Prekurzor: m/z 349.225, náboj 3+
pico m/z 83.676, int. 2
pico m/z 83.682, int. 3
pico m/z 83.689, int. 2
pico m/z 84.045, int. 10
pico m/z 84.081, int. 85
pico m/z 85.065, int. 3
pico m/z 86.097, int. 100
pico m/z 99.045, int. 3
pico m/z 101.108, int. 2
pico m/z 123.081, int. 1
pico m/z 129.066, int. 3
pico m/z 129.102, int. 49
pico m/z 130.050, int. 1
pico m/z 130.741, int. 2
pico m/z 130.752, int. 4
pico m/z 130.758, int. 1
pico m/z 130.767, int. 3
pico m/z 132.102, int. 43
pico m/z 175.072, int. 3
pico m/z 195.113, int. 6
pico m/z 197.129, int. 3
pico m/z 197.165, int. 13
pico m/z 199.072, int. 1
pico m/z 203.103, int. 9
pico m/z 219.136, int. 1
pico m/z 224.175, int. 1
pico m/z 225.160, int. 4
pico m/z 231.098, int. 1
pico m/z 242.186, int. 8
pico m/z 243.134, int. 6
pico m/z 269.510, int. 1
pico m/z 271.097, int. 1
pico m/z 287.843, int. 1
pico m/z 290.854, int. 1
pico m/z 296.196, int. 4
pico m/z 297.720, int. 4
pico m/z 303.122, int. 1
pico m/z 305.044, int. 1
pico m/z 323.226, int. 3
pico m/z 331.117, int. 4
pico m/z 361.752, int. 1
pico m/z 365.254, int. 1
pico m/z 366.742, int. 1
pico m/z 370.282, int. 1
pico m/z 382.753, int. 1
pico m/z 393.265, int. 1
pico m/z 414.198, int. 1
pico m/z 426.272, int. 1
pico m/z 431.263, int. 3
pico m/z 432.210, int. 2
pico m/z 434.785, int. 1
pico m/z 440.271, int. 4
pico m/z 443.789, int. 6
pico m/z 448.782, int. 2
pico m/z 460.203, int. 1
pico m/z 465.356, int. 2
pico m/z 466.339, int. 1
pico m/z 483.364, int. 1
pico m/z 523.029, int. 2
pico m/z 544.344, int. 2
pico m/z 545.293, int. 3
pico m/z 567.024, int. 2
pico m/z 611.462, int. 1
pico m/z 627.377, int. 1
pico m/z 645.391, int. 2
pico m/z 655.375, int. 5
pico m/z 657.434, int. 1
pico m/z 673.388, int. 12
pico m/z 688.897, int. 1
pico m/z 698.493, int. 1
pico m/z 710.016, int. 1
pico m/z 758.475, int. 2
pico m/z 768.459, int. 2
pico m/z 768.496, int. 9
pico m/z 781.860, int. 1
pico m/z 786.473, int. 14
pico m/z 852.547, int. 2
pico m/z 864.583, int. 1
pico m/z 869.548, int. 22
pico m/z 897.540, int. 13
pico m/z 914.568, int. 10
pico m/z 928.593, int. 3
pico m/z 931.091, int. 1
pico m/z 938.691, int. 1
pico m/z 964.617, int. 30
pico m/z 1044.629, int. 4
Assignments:
86.097 → imm(L/I)
84.081 → imm(K-NH3)
132.102 → y1
786.473 → y7-H2O
897.540 → b8-NH3
914.568 → b8
84.045 → imm(E-H2O)
768.496 → b7-NH3
242.186 → b2
243.134 → y2-H2O
225.160 → b2-NH3
297.720 → b5-NH3²⁺
545.293 → y5-H2O
101.108 → a1
432.210 → int. KSSE
465.356 → b4-H2O
448.782 → b8-H2O²⁺
370.282 → b3
393.265 → b7²⁺
466.339 → b4-NH3
698.493 → b6
483.364 → b4
611.462 → b5
224.175 → b2-H2O
What it could be:
- KIKLKSSEL, very strong
Modifications: none; Calculated monoisotopic mass: 1044.6543 Da; Intensity explained: 56%; Bonds covered: 7 of 8; Organism: Homo sapiens; Order not fixed by the main ion series: K1-I2

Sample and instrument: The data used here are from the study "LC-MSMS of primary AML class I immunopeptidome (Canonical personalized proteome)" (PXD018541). The sample material stems from Homo sapiens. No digest: the peptides were measured without adding a protease. The mass spectrometer was Q Exactive HF.